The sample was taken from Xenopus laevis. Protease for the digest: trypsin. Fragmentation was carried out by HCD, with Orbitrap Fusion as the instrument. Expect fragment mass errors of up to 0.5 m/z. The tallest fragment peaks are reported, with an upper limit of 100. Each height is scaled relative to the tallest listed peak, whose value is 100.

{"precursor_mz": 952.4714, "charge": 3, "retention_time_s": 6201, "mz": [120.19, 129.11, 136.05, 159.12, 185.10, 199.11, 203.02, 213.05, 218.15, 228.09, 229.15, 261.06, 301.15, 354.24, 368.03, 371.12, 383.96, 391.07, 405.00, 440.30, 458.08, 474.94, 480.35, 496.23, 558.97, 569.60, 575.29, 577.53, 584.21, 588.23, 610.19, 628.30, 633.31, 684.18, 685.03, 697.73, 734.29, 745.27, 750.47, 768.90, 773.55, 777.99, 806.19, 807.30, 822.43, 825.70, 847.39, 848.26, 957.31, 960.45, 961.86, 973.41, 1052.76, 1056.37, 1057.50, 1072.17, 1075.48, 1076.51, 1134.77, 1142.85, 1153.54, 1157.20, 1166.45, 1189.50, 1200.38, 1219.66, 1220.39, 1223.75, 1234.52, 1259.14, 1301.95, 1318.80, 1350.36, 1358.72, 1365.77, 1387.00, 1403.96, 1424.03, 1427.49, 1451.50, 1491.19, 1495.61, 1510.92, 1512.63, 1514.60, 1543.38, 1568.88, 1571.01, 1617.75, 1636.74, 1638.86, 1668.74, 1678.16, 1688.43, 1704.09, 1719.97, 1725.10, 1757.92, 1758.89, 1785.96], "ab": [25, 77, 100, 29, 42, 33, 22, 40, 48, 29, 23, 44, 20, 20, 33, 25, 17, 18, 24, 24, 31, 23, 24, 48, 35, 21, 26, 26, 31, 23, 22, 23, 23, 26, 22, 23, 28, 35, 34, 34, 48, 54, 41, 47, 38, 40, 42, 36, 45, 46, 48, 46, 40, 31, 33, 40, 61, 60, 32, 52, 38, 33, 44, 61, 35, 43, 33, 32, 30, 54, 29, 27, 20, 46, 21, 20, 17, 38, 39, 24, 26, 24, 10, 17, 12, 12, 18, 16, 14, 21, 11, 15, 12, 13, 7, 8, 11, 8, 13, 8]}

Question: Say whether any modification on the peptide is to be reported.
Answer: Nope.

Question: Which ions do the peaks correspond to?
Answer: imm. F 120.19, y1-18 129.11, imm. Y 136.05, y2 218.15, b5-17 458.08, y4 496.23, b11(2+) 610.19, y5 633.31, b12(2+) 684.18, y6 734.29, y13(2+) 745.27, b14(2+) 777.99, y7 847.39, b9 957.31, y8 960.45, b10 1056.37, y9 1075.48, y19(2+) 1142.85, b11 1219.66, y12 1358.72, y14 1636.74

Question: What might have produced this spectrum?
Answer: {"SSDNAPQKEVYFMGLIDILTHYDAK": "high, 99%"}

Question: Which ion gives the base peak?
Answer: The ion at m/z 136.05 is imm. Y, corresponding to the immonium ion of tyrosine.

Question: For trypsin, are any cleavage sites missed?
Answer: Total missed: 1 (after K8).

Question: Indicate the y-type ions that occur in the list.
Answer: y2, y4, y5, y6, y7, y8, y9, y12, y13, y14 and y19.

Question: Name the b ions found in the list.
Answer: b9, b10, b11, b12 and b14.